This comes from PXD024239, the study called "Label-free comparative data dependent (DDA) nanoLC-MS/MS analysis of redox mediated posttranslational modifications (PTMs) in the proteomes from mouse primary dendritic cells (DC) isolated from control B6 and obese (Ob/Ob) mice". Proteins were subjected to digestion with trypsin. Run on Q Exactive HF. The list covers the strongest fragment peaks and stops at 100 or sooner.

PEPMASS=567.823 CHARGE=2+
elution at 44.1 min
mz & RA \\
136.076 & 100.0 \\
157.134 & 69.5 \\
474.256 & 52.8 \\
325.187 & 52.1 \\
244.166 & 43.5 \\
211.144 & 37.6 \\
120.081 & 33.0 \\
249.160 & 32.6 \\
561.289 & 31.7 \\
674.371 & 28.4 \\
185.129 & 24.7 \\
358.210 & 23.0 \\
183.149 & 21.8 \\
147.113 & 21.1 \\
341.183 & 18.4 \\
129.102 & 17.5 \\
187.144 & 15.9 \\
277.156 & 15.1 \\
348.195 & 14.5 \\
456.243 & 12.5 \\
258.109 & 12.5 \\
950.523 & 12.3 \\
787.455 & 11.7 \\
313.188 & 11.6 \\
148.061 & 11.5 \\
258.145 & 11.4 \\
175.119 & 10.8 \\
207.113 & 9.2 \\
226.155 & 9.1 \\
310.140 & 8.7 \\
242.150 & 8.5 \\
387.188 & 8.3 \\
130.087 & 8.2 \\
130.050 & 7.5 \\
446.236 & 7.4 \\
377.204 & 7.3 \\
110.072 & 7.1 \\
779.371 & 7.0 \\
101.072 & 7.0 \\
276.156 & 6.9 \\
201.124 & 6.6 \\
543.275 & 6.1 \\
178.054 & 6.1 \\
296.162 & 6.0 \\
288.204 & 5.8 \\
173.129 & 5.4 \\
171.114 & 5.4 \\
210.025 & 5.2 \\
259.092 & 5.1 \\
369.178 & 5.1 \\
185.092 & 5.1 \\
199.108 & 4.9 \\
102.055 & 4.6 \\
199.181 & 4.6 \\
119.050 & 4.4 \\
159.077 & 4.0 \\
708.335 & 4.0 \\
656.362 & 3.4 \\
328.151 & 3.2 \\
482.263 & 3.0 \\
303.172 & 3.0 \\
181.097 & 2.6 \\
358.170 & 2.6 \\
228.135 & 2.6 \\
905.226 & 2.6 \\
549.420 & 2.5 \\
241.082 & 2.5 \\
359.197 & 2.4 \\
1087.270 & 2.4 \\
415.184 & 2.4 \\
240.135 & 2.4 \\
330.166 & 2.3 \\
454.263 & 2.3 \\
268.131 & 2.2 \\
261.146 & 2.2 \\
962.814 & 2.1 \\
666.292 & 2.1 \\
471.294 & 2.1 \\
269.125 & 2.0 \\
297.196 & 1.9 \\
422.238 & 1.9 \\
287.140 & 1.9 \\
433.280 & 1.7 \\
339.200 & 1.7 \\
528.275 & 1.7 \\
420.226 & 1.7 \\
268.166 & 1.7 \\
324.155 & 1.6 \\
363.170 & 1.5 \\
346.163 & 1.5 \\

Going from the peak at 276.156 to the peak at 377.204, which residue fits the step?
The spacing of 101.048 matches threonine (T), whose residue mass is 101.048.

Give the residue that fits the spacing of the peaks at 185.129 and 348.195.
Delta = 163.066; match: tyrosine (Y) (residue mass 163.063).

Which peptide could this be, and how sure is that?
* AIYLLSPTEK	0.99

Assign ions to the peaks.
imm(E) 102.055, y1-H2O 129.102, y1-NH3 130.087, imm(Y) 136.076, y1 147.113, a2 157.134, internal PT-CO 171.114, internal LS-CO 173.129, internal PT-H2O 181.097, internal SP 185.092, b2 185.129, internal PT 199.108, internal LS 201.124, internal IY-CO 249.160, y2-H2O 258.145, y2 276.156, internal IY 277.156, internal PTE-H2O 310.140, internal PTE 328.151, b3 348.195, y3-H2O 359.197, y3 377.204, internal SPTE 415.184, y4-H2O 456.243, y4 474.256, y5-H2O 543.275, y5 561.289, y6-H2O 656.362, y6 674.371, y7 787.455, y8 950.523